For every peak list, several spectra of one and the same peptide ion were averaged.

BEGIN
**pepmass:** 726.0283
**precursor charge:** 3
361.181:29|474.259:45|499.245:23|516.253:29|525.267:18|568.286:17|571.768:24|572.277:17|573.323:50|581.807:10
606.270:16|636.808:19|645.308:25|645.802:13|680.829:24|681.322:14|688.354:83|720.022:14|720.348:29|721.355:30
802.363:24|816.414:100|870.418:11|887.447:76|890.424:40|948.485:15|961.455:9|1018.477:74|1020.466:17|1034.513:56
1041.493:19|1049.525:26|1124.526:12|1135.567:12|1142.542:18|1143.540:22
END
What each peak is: 361.181 -> y3, 474.259 -> y4, 573.323 -> y5, 688.354 -> y6, 816.414 -> y7, 887.447 -> y8, 1034.513 -> y9, 1135.567 -> y10, 568.286 -> y10(2+), 499.245 -> b5, 1041.493 -> b10, 1142.542 -> b11, 571.768 -> b11(2+), 645.308 -> b12(2+), 680.829 -> b13(2+), 802.363 -> b15(2+), 870.418 -> y8-NH3, 1124.526 -> b11-H2O, 720.022 -> precursor-H2O(3+), 720.348 -> precursor-NH3(3+), 572.277 -> b11(2+) isotope, 645.802 -> b12(2+) isotope, 681.322 -> b13(2+) isotope, 1143.540 -> b11 isotope
Peptide: SKPADPITC[+57.0215]ATFAQDVIEGR (90%)
Explained intensity: 71%
Order not shown by the fragments: S1-D5, P6-A10, E18-R20

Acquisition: Species of origin: Zea mays. For these spectra the fragmentation method was CID.